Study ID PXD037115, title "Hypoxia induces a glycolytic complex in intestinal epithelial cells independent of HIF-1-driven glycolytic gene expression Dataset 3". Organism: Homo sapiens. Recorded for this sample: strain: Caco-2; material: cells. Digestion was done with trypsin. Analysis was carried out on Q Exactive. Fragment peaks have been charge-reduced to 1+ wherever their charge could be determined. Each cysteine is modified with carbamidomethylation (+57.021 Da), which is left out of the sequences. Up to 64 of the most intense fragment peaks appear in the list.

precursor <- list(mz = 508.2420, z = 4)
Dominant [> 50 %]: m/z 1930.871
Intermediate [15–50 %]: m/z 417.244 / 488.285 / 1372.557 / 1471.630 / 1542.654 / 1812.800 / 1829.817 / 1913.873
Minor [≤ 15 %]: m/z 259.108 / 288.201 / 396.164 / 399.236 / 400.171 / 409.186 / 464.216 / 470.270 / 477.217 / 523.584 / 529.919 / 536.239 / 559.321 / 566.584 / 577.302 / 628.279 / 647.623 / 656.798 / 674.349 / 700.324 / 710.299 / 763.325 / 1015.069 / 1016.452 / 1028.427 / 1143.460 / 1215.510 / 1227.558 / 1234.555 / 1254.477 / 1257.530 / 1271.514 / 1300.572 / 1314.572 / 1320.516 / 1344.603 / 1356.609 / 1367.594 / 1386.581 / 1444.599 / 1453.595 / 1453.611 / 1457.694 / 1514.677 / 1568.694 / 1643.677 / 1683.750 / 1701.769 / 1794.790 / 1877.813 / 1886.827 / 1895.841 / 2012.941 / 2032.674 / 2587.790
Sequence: VTQDELKEVFEDAAEIR with a potassium ion in place of a proton (+37.956 Da) (unlocalised)
P(correct): 0.90
Not ruled out: -
Protein: Nucleolin (NCL, P19338)
Protein positions: 404-420
Precursor neutral mass: 2028.939 Da
Interpreted peaks:
288.201 → y2
417.244 → y3
488.285 → y4
559.321 → y5
674.349 → y6
1344.603 → y11
1457.694 → y12
1701.769 → y14
1829.817 → y15
1930.871 → y16
1227.558 → b10
1356.609 → b11
1471.630 → b12
1542.654 → b13
399.236 → y3-H2O
470.270 → y4-H2O
1683.750 → y14-H2O
1812.800 → y15-NH3
1913.873 → y16-NH3
1453.611 → b12-H2O
763.325 → b13-NH3^2
1514.677 → a13
409.186 → internal-LKE[Cation:K]